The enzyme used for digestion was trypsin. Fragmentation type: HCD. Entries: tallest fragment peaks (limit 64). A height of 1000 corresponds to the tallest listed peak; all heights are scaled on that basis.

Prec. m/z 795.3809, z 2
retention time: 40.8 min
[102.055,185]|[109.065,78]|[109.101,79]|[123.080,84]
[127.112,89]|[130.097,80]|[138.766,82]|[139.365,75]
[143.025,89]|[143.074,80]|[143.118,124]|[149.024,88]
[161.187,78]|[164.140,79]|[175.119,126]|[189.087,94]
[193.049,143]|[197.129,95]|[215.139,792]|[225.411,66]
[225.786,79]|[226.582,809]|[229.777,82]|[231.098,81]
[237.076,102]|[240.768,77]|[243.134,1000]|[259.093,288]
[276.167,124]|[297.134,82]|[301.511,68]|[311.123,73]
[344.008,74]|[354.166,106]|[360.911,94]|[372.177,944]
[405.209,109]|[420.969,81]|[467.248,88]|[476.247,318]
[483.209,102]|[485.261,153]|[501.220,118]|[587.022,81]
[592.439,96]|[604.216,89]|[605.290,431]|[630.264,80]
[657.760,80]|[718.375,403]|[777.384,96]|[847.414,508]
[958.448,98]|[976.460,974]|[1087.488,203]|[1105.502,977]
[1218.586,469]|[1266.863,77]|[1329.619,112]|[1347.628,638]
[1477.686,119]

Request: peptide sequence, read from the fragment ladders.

With m/z 795.3809 and charge 2+, the precursor has a neutral mass of 1588.747 Da.

We read the y series from the C-terminus, starting from water plus a proton (19.018):
y2 276.167: +257.149 = a gap that may be E + K, or R + T (this step gives no order)
y3 405.209: +129.042 = E
y4 476.247: +71.038 = A
y5 605.290: +129.043 = E
y6 718.375: +113.085 = L/I
y7 847.414: +129.039 = E
y8 976.460: +129.046 = E
y9 1105.502: +129.042 = E
y10 1218.586: +113.084 = L/I
y11 1347.628: +129.042 = E
Subtracting the last y ion from MH+: 242.13 = a gap that may be E + L/I, or K + N (this step gives no order)

b ladder, starting at 1.007 for a proton, read from the N-terminus:
b2 243.134: +242.127 = a gap that may be E + L/I, or K + N (this step gives no order)
b3 372.177: +129.043 = E
b4 485.261: +113.084 = L/I

The steps fix [242.127]ELEEELEAE[257.149], where a mass stands for residues that they leave open. I and L are not distinguished.

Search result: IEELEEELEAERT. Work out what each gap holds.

IE accounts for the 242.127 gap (calc. 242.127).
RT accounts for the 257.149 gap (calc. 257.149).
Peptide mass: 1588.747 Da (calculated).

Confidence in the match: 0.99
Ions assigned: 276.167 (y2) | 405.209 (y3) | 476.247 (y4) | 605.290 (y5) | 718.375 (y6) | 847.414 (y7) | 976.460 (y8) | 1105.502 (y9) | 1218.586 (y10) | 1347.628 (y11) | 243.134 (b2) | 372.177 (b3) | 485.261 (b4) | 102.055 (y1-18) | 958.448 (y8-18) | 1087.488 (y9-18) | 1329.619 (y11-18) | 354.166 (b3-18) | 467.248 (b4-18) | 215.139 (a2) | 231.098 (internal EE-28) | 259.093 (internal EE) | 501.220 (internal EELE)